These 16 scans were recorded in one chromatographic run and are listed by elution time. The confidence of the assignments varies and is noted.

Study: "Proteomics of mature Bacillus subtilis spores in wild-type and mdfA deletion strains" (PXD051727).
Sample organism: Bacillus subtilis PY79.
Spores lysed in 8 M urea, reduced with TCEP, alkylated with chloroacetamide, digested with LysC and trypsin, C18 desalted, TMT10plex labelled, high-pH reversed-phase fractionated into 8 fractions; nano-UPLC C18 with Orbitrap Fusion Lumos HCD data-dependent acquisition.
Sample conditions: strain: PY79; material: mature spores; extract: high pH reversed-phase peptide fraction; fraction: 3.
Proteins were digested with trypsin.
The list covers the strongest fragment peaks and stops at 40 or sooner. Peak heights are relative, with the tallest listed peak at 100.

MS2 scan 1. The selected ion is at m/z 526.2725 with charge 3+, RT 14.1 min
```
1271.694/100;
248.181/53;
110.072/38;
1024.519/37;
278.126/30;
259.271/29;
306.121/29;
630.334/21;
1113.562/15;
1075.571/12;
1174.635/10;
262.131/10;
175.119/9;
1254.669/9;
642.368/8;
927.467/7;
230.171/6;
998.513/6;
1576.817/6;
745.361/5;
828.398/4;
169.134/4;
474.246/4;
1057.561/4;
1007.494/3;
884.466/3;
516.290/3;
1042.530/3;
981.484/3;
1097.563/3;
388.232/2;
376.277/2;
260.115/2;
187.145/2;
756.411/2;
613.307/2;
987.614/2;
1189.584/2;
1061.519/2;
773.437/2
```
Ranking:
1) (+229.16)-Q(-17.03)GHPVTDNQNVR [70%]
Measured neutral mass: 1575.796 Da
Labelled peaks:
110.072  imm H
1024.519  y9-H2O
630.334  y5
175.119  y1
927.467  y8-H2O
230.171  tag ion
1576.817  precursor
745.361  y6
828.398  y7-H2O
474.246  b7^2
516.290  y4
1042.530  y9
388.232  y3
613.307  y5-NH3
1189.584  b9
1061.519  b8

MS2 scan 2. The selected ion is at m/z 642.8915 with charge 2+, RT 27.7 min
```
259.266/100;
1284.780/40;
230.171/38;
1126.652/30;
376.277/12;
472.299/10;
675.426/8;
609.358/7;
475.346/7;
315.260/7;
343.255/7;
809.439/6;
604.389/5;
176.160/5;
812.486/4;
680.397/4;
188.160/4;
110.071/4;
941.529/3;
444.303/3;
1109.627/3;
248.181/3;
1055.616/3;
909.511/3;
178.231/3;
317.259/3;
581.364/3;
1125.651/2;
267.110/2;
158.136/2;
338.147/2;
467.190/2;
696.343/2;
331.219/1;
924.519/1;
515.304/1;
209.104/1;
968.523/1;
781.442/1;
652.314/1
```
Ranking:
1) (+229.16)-IEHAEVK(+229.16) with an M+1 precursor [99%]
Modified residues: a TMT 6/10/11-plex tag on the N-terminus and a TMT 6/10/11-plex tag on K7 | Backbone bonds with an ion: 6 of 6 | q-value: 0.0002 | Species: Bacillus subtilis | Measured neutral mass: 1283.768 Da (M+1 peak)
Labelled peaks:
230.171  tag ion
376.277  y1
472.299  b2
675.426  y4
609.358  b3
475.346  y2
315.260  a1
343.255  b1
809.439  b5
604.389  y3
812.486  y5
680.397  b4
110.071  imm H
941.529  y6
444.303  a2
581.364  a3
338.147  int EHA
467.190  int EHAE
781.442  a5

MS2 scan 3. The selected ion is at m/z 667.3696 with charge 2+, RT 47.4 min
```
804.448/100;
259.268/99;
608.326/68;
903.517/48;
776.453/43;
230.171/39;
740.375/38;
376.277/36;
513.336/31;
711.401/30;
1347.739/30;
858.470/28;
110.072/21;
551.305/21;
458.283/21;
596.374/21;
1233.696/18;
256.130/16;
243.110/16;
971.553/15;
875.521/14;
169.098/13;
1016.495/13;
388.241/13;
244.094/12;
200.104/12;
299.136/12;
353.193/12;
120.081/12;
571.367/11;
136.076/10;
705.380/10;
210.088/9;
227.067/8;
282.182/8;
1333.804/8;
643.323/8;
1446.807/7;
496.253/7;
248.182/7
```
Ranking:
1) (+229.16)-SAYGPVVVAQN [99%]
Modified residues: a TMT 6/10/11-plex tag on the N-terminus | Backbone bonds with an ion: 6 of 10 | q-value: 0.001 | Species: Bacillus subtilis | Measured neutral mass: 1332.725 Da
Labelled peaks:
804.448  b6
608.326  b4
903.517  b7
776.453  a6
230.171  tag ion
551.305  b3
243.110  y2-H2O
875.521  a7
388.241  b2
244.094  y2-NH3
136.076  imm Y
705.380  b5

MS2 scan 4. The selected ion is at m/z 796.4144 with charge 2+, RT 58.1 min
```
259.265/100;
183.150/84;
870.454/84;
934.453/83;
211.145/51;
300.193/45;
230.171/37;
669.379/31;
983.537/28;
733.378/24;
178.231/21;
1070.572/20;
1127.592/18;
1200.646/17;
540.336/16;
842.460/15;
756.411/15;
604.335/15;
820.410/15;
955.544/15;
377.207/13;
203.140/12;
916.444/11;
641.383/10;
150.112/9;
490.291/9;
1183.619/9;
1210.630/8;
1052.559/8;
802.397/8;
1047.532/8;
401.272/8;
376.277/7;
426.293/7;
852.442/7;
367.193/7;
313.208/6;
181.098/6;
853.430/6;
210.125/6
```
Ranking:
1) (+229.16)-M(+15.99)LNESNISGTPLA [99%]
Modified residues: a TMT 6/10/11-plex tag on the N-terminus and oxidation on M1 | Backbone bonds with an ion: 9 of 12 | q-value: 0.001 | Species: Bacillus subtilis | Measured neutral mass: 1590.814 Da
Labelled peaks:
870.454  b6-CH4SO
934.453  b6
300.193  y3
230.171  tag ion
669.379  b4-CH4SO
983.537  b7-CH4SO
733.378  b4
1070.572  b8-CH4SO
1127.592  b9-CH4SO
540.336  b3-CH4SO
756.411  b5-CH4SO
604.335  b3
820.410  b5
377.207  b1
203.140  y2
916.444  b6-H2O
490.291  b2
802.397  b5-H2O
1047.532  b7
426.293  b2-CH4SO

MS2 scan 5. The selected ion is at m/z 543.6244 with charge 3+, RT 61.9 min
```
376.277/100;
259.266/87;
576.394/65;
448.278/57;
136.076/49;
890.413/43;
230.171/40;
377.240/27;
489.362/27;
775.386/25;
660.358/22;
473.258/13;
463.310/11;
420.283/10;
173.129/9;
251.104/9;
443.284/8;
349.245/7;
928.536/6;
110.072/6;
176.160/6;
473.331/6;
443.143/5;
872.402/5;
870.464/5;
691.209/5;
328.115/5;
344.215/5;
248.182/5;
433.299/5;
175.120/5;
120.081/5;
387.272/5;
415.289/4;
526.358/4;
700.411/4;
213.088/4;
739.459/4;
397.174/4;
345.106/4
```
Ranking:
1) (+229.16)-FAPDDN(+0.98)YSIK(+229.16) [99%]
Modified residues: a TMT 6/10/11-plex tag on the N-terminus, deamidation on N6 and a TMT 6/10/11-plex tag on K10 | Backbone bonds with an ion: 8 of 9 | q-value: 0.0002 | Species: Bacillus subtilis | Measured neutral mass: 1627.851 Da
Labelled peaks:
376.277  y1
576.394  y3
448.278  b2
136.076  imm Y
890.413  b6
230.171  tag ion
377.240  b1
489.362  y2
775.386  b5
660.358  b4
420.283  a2
251.104  int YS
349.245  a1
443.143  int PDDN(+0.98)
872.402  b6-H2O
328.115  int PDD
120.081  imm F
213.088  int PD
739.459  y4

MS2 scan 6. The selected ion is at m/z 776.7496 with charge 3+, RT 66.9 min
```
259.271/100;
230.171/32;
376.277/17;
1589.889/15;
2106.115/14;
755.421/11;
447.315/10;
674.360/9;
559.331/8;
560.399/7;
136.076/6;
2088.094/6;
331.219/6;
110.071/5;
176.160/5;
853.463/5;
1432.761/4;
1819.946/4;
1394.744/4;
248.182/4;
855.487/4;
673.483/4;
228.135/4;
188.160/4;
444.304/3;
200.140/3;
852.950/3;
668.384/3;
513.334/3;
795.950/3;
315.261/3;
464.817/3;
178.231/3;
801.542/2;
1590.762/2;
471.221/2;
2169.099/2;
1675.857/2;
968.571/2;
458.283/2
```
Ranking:
1) (+229.16)-TLN(+0.98)DM(+15.99)RQEYEQLIAK(+229.16) with an M+1 precursor [90%]
Modified residues: a TMT 6/10/11-plex tag on the N-terminus, deamidation on N3, oxidation on M5 and a TMT 6/10/11-plex tag on K15 | Backbone bonds with an ion: 9 of 14 | Species: Homo sapiens | Measured neutral mass: 2327.227 Da (M+1 peak)
Labelled peaks:
230.171  tag ion
376.277  y1
1589.889  y11-CH4SO
447.315  y2
674.360  b4
559.331  b3
560.399  y3
136.076  imm Y
331.219  b1
1819.946  y13-CH4SO
673.483  y4
444.304  b2
801.542  y5
1590.762  b11-CH4SO

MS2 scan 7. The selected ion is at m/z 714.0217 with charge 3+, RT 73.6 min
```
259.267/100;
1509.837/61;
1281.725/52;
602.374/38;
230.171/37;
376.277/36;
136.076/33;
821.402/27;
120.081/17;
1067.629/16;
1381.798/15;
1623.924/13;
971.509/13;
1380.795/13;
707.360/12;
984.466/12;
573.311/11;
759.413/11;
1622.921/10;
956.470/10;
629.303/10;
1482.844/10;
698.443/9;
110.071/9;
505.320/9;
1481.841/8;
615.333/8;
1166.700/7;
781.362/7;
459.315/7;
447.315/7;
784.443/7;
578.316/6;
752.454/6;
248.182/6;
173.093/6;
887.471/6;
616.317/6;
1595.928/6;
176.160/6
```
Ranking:
1) (+229.16)-FSNENYYQFDPEK(+229.16) with an M+1 precursor [99%]
Modified residues: a TMT 6/10/11-plex tag on the N-terminus and a TMT 6/10/11-plex tag on K13 | Backbone bonds with an ion: 7 of 12 | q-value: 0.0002 | Species: Bacillus subtilis | Measured neutral mass: 2139.043 Da (M+1 peak)
Labelled peaks:
602.374  y3
230.171  tag ion
376.277  y1
136.076  imm Y
821.402  b5
120.081  imm F
707.360  b4
984.466  b6
956.470  a6
505.320  y2
578.316  b3

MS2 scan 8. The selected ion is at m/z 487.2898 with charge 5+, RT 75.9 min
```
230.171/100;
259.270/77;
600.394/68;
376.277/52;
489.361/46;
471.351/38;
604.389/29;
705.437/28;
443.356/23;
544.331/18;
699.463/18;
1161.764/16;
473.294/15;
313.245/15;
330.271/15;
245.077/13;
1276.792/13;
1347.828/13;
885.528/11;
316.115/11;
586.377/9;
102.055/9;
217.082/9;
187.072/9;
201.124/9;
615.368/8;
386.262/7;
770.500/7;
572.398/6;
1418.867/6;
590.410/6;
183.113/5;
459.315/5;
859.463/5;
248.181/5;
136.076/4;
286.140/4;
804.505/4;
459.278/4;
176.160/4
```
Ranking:
1) K(+229.16)LEVADEAADK(+229.16)VTDLK(+229.16) [90%]
2) (+229.16)-KLEVADEAADK(+229.16)VTDLK(+229.16) [5%]
These differ only in where the modification sits.
Modified residues: a TMT 6/10/11-plex tag on K1, a TMT 6/10/11-plex tag on K11 and a TMT 6/10/11-plex tag on K16 | Backbone bonds with an ion: 14 of 15 | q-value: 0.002 | Species: Bacillus subtilis | Measured neutral mass: 2431.413 Da
Labelled peaks for the first candidate:
230.171  tag ion
600.394  b3
376.277  y1
489.361  y2
471.351  b2
604.389  y3
705.437  y4
443.356  a2
544.331  int ADK(+229.16)
699.463  b4
1161.764  y6
473.294  int DK(+229.16)
330.271  a1
245.077  int DE
1276.792  y7
1347.828  y8
885.528  b6
316.115  int ADE
586.377  y3-H2O
102.055  imm E
217.082  int TD
187.072  int AD
201.124  int VT
615.368  int AADK(+229.16)
770.500  b5
572.398  a3
1418.867  y9
183.113  int VT-H2O
286.140  int VAD
804.505  y5

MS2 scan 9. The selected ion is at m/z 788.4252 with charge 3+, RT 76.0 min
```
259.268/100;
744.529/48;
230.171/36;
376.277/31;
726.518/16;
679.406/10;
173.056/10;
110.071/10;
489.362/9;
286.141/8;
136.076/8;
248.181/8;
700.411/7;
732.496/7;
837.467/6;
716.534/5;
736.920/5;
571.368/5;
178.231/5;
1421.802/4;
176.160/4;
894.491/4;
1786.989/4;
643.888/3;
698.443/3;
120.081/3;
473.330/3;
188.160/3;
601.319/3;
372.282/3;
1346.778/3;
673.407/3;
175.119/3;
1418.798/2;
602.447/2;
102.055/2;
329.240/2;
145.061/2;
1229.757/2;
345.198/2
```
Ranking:
1) (+229.16)-LIDEHGYNSTSANELLK(+229.16) with an M+1 precursor [70%]
2) (+229.16)-LIDEHGYN(+0.98)STSANELLK(+229.16) [15%]
3) (+229.16)-LIDEHGYNSTSAN(+0.98)ELLK(+229.16) [5%]
The 1 Da shift has two readings: isotope or deamidation.
Species: Bacillus subtilis | Measured neutral mass: 2362.254 Da (M+1 peak)
Labelled peaks for the first candidate:
230.171  tag ion
376.277  y1
110.071  imm H
489.362  y2
136.076  imm Y
700.411  b4
837.467  b5
571.368  b3
894.491  b6
602.447  y3
102.055  imm E

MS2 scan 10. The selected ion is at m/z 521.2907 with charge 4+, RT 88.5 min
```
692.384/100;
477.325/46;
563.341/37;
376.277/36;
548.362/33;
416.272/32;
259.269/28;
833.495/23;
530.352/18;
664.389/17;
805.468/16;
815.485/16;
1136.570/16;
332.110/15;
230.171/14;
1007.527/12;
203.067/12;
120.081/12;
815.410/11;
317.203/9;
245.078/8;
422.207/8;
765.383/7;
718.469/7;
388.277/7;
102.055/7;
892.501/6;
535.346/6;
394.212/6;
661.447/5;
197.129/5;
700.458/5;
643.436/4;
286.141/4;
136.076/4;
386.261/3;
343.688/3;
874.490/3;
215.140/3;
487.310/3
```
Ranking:
1) (+229.16)-SVFEISDEIN(+0.98)GLATK(+229.16) [90%]
Modified residues: a TMT 6/10/11-plex tag on the N-terminus, deamidation on N10 and a TMT 6/10/11-plex tag on K15 | Backbone bonds with an ion: 14 of 14 | Species: Bacillus subtilis | Measured neutral mass: 2081.134 Da
Labelled peaks:
692.384  b4
477.325  y2
563.341  b3
376.277  y1
548.362  y3
416.272  b2
833.495  y6
530.352  y3-H2O
664.389  a4
805.468  b5
815.485  y6-H2O
1136.570  b8
332.110  int SDE
230.171  tag ion
1007.527  b7
203.067  int SD
120.081  imm F
317.203  b1
245.078  int DE
718.469  y5
388.277  a2
102.055  imm E
892.501  b6
535.346  a3
661.447  y4
700.458  y5-H2O
643.436  y4-H2O
286.141  int IN(+0.98)G
874.490  b6-H2O

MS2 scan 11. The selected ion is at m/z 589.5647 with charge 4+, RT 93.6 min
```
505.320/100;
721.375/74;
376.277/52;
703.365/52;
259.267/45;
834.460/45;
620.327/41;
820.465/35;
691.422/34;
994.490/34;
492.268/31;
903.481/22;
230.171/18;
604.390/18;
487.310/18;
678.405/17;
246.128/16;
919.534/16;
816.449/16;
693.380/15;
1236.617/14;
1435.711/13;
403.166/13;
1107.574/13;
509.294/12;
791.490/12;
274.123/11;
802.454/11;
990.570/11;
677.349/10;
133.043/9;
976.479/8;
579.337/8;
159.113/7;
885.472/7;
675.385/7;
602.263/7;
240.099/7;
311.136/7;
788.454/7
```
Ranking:
1) (+229.16)-FDQTIC(+57.02)LEQAVESVEK(+229.16) with an M+1 precursor [99%]
Modified residues: a TMT 6/10/11-plex tag on the N-terminus, carbamidomethylation on C6 and a TMT 6/10/11-plex tag on K16 | Backbone bonds with an ion: 14 of 15 | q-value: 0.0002 | Species: Bacillus subtilis | Measured neutral mass: 2354.230 Da (M+1 peak)
Labelled peaks:
505.320  y2
721.375  b4
376.277  y1
703.365  b4-H2O
834.460  b5
620.327  b3
820.465  y5
691.422  y4
994.490  b6
492.268  b2
230.171  tag ion
604.390  y3
487.310  y2-H2O
246.128  int IC(+57.02)-CO
919.534  y6
816.449  b5-H2O
693.380  a4
1236.617  b8
1435.711  b10
403.166  int C(+57.02)LE
1107.574  b7
274.123  int IC(+57.02)
802.454  y5-H2O
990.570  y7
133.043  imm C(cam)
976.479  b6-H2O

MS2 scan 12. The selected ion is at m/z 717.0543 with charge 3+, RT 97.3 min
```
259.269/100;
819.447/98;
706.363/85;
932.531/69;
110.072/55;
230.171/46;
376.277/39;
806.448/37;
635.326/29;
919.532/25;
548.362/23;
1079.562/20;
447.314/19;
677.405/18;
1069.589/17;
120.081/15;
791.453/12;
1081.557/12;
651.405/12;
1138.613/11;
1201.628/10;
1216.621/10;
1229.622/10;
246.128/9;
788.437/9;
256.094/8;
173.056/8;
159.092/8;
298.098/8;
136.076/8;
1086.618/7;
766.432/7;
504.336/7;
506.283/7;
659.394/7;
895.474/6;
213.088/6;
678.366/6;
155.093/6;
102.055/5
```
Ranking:
1) (+229.16)-FEEAIIHC(+57.02)IEETAK(+229.16) with an M+1 precursor [99%]
Modified residues: a TMT 6/10/11-plex tag on the N-terminus, carbamidomethylation on C8 and a TMT 6/10/11-plex tag on K14 | Backbone bonds with an ion: 12 of 13 | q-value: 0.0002 | Species: Bacillus subtilis | Measured neutral mass: 2148.141 Da (M+1 peak)
Labelled peaks:
819.447  b5
706.363  b4
932.531  b6
110.072  imm H
230.171  tag ion
376.277  y1
806.448  y5
635.326  b3
919.532  y6
548.362  y3
1079.562  y7
447.314  y2
677.405  y4
1069.589  b7
120.081  imm F
791.453  a5
1201.628  a8
1216.621  y8
1229.622  b8
788.437  y5-H2O
298.098  int HC(+57.02)
506.283  b2
659.394  y4-H2O
678.366  a4
102.055  imm E

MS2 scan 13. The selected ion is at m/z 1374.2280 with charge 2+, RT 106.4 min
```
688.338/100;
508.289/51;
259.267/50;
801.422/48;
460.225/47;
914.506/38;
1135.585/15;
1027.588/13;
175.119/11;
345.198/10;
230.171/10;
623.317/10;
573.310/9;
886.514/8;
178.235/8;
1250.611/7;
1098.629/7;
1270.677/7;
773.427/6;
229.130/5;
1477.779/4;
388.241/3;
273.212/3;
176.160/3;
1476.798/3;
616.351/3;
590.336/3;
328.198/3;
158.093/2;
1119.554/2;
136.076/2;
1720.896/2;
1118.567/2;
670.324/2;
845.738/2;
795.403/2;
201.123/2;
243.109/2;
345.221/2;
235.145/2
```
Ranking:
1) (+229.16)-DDIDLLLAGDLLNQNVTAN(+0.98)YVAR with an M+1 precursor [90%]
Modified residues: a TMT 6/10/11-plex tag on the N-terminus and deamidation on N19 | Backbone bonds with an ion: 14 of 22 | Species: Bacillus subtilis | Measured neutral mass: 2746.441 Da (M+1 peak)
Labelled peaks:
688.338  b4
508.289  y4
801.422  b5
460.225  b2
914.506  b6
1027.588  b7
175.119  y1
345.198  b1
230.171  tag ion
623.317  y5
573.310  b3
886.514  a6
1250.611  y11
1098.629  b8
1270.677  b10
773.427  a5
229.130  y2-NH3
1476.798  y13
328.198  y3-NH3
158.093  y1-NH3
1119.554  y10-NH3
136.076  imm Y
1118.567  y10-H2O
670.324  b4-H2O
795.403  y7
201.123  int VT
243.109  int NQ

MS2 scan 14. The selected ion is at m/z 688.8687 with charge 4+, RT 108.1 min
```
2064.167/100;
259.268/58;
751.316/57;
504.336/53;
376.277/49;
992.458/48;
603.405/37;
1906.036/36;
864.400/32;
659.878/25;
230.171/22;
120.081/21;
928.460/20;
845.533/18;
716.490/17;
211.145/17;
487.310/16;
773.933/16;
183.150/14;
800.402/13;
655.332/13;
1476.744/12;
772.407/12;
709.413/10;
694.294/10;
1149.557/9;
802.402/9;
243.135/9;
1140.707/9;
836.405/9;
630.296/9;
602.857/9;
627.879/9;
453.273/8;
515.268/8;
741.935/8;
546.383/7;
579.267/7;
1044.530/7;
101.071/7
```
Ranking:
1) (+229.16)-M(+15.99)SN(+0.98)DGLQPLIESDFIEIVQK(+229.16) with an M+1 precursor [90%]
Modified residues: a TMT 6/10/11-plex tag on the N-terminus, oxidation on M1, deamidation on N3 and a TMT 6/10/11-plex tag on K20 | Backbone bonds with an ion: 10 of 19 | Species: Bacillus subtilis | Measured neutral mass: 2751.446 Da (M+1 peak)
Labelled peaks:
751.316  b5
504.336  y2
376.277  y1
992.458  b7
603.405  y3
864.400  b6
230.171  tag ion
120.081  imm F
928.460  b7-CH4SO
845.533  y5
716.490  y4
211.145  int PL
487.310  y2-NH3
183.150  int PL-CO
800.402  b6-CH4SO
655.332  int PLIESD
694.294  b4
243.135  int IE
836.405  a6
630.296  b4-CH4SO
453.273  int PLIE
515.268  b3-CH4SO
579.267  b3
101.071  imm Q

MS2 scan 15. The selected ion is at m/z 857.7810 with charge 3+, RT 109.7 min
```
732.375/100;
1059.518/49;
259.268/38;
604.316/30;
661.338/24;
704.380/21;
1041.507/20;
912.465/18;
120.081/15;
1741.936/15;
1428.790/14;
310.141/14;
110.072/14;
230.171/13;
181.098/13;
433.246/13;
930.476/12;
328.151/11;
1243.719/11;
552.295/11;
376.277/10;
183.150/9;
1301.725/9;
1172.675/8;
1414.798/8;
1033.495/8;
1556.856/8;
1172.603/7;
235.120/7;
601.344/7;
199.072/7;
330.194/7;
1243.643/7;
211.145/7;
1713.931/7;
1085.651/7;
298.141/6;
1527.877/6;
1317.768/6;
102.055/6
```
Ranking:
1) (+229.16)-TTGN(+0.98)GAPTELAIDDITSLHPLGF with an M+1 precursor [80%]
Measured neutral mass: 2570.321 Da (M+1 peak)
Labelled peaks:
732.375  b6
1059.518  b9
604.316  b4
661.338  b5
704.380  a6
912.465  b8-H2O
120.081  imm F
310.141  int PTE-H2O
110.072  imm H
230.171  tag ion
433.246  y4
930.476  b8
328.151  int PTE
183.150  int PL-CO
1172.603  b10
235.120  int HP
1243.643  b11
211.145  int PL
102.055  imm E

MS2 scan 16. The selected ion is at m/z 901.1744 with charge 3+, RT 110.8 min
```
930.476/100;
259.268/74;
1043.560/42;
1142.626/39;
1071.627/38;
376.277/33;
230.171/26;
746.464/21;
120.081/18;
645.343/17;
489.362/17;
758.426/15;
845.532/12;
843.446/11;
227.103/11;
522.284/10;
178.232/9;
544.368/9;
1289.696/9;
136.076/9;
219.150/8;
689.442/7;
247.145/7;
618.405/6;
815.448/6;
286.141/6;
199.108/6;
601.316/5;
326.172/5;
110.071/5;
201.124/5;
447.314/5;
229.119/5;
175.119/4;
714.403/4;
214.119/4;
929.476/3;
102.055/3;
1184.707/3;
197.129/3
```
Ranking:
1) (+229.16)-AQSELGDIVFVELPEVGAEIK(+229.16) [99%]
Modified residues: a TMT 6/10/11-plex tag on the N-terminus and a TMT 6/10/11-plex tag on K21 | Backbone bonds with an ion: 15 of 20 | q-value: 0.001 | Species: Bacillus subtilis | Measured neutral mass: 2700.501 Da
Labelled peaks:
930.476  b7
1043.560  b8
1142.626  b9
1071.627  y8
376.277  y1
230.171  tag ion
746.464  y5
120.081  imm F
645.343  b4
489.362  y2
758.426  b5
845.532  y6
227.103  int PE
1289.696  b10
219.150  int VF-CO
689.442  y4
247.145  int VF
618.405  y3
815.448  b6
286.141  int LGD
199.108  int PE-CO
326.172  int PEV
201.124  int DI-CO
229.119  int DI
102.055  imm E
1184.707  y9